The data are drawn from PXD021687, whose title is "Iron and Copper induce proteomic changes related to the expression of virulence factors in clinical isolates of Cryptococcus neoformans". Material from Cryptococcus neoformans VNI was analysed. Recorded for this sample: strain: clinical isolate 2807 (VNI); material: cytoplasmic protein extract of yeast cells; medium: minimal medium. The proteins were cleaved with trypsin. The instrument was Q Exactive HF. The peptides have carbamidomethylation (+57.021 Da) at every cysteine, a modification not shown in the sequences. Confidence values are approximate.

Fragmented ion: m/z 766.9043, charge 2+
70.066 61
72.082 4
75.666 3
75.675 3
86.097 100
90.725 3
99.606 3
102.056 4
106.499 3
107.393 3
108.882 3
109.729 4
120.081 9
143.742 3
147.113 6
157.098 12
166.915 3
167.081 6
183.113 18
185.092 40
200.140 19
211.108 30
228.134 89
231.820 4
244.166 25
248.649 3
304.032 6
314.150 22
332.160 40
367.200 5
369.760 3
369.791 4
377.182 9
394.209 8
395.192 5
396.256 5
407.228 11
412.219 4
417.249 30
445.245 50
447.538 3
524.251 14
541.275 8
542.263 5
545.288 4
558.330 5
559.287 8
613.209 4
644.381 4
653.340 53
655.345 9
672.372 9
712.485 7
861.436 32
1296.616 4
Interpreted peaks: y1 +K (147.113), y2 +P (244.166), y3 +Y (407.228), y7 (861.436), y11^2 (653.340), b2 +LN (228.134), b4 +PS (412.219), b5 +F (559.287), b6 +L (672.372), b2-17 (211.108), b4-18 (394.209), b4-17 (395.192), b5-18 (541.275), b5-17 (542.263), b6-17 (655.345), a2 (200.140), a6 (644.381), internal-PS-28 (157.098), internal-PS-18 (167.081), internal-PS (185.092), internal-PSF-18 (314.150), internal-PSF (332.160), internal-PSFL (445.245), imm P (70.066), imm V (72.082), imm L/I (86.097), imm E (102.056), imm F (120.081)
Candidates, best first:
1. LNPSFLPEVEYPK (99%)
Modified residues: none; Theoretical neutral mass: 1531.7922 Da; Mass error: +1.2 ppm; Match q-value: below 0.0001; Source protein: NAD-specific glutamate dehydrogenase (CNAG_00879, J9VU39); Location: 522-534; Protein's organism: Cryptococcus neoformans; Measured neutral mass: 1531.794 Da; Residues the ladder does not order: L1-N2, P3-S4, P7-E10